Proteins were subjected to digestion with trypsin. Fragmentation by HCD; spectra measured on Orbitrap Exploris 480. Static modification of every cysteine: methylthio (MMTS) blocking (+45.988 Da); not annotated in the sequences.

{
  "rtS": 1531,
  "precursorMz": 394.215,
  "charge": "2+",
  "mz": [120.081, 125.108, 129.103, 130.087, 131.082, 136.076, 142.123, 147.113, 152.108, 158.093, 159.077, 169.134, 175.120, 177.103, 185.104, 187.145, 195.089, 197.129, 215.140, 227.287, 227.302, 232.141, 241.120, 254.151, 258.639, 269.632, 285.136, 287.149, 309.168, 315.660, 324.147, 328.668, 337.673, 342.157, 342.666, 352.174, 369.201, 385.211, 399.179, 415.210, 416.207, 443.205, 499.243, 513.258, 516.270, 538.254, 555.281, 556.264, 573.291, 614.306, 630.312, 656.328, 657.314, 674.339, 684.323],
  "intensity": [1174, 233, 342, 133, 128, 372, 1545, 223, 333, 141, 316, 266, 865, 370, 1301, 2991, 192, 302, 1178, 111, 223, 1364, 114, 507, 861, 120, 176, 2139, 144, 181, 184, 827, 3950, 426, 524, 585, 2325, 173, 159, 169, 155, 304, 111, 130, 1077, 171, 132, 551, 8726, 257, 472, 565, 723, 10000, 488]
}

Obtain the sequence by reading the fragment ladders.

The precursor ion (m/z 394.215, charge 2+) has a neutral mass of 786.415 Da.

y series read C-terminus first; origin at water plus a proton (19.018):
y1 175.120: +156.102 = R
y2 232.141: +57.021 = G
y3 369.201: +137.060 = H
y4 516.270: +147.069 = F
y5 573.291: +57.021 = G
y6 674.339: +101.048 = T
The gap from the last y ion to the whole peptide (MH+) is 113.08, which corresponds to L/I

The spectrum matches ITGFHGR, whose calculated mass is 786.414 Da. The steps do not tell L from I, so the letters chosen there are not shown by the ladders.

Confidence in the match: 0.95
Assigned peaks:
ion	m/z
imm F	120.081
int TG-CO	131.082
y1-NH3	158.093
int TG	159.077
y1	175.120
a2	187.145
int HG	195.089
b2-H2O	197.129
b2	215.140
y2	232.141
b3-H2O	254.151
y4^2	258.639
int FH	285.136
y5^2	287.149
y6-H2O^2	328.668
y6^2	337.673
int GFH	342.157
y3-NH3	352.174
y3	369.201
parent-H2O^2	385.211
int GFHG	399.179
int TGFH	443.205
y4-NH3	499.243
y4	516.270
y5-NH3	556.264
y5	573.291
y6-H2O	656.328
y6-NH3	657.314
y6	674.339